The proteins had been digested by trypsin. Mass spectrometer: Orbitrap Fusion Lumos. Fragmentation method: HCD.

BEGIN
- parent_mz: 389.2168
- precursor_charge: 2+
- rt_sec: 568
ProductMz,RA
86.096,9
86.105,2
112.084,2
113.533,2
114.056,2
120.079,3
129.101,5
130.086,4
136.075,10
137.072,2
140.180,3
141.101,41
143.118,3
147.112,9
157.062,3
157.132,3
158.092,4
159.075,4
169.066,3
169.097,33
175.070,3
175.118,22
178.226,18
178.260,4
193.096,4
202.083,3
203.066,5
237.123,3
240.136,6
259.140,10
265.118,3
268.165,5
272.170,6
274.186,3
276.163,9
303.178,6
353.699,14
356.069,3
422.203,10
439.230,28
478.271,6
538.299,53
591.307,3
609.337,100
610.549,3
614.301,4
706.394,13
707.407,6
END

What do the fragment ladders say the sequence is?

Given a precursor m/z of 389.2168 and a charge of 2+, the neutral mass equals 776.419 Da.

The y ladder begins at 19.018 (water plus a proton) and is read from the C-terminus:
y1 175.118: +156.100 = R
y2 276.163: +101.045 = T
y3 439.230: +163.067 = Y
y4 538.299: +99.069 = V
y5 609.337: +71.038 = A
y6 706.394: +97.057 = P
End of the y ladder to MH+: 71.03 = A

The b-ion series, read from the N-terminus, with a start of 1.007 (one proton):
b2 169.097: +168.090 = possibly A + P (order not shown)
b3 240.136: +71.039 = A

Sequence matched: APAVYTR (theoretical mass 776.418 Da).

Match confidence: 0.99
Interpreted peaks: [(175.118, "y1"), (276.163, "y2"), (439.230, "y3"), (538.299, "y4"), (609.337, "y5"), (706.394, "y6"), (353.699, "y6(2+)"), (169.097, "b2"), (240.136, "b3"), (158.092, "y1-NH3"), (259.140, "y2-NH3"), (422.203, "y3-NH3"), (141.101, "a2"), (237.123, "internal-YT-CO"), (265.118, "internal-YT"), (268.165, "internal-PAV"), (136.075, "Y immonium")]